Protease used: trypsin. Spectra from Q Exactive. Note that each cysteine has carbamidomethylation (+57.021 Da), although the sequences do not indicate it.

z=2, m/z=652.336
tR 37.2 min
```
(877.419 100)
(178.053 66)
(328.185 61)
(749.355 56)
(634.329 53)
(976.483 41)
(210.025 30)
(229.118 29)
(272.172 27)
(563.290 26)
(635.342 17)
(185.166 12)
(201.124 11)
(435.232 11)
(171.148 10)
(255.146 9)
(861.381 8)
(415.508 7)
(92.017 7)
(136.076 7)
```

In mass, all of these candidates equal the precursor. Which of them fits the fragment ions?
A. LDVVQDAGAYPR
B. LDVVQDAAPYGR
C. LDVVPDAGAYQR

A, LDVVQDAGAYPR. Matched b and y ions stand at 9 for A, 7 for B and 4 for C.

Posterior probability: 99%
Matched peaks:
136.076	imm. Y
201.124	a2
229.118	b2
255.146	y2-NH3
272.172	y2
328.185	b3
435.232	y3
563.290	y5
634.329	y6
749.355	y7
877.419	y8
976.483	y9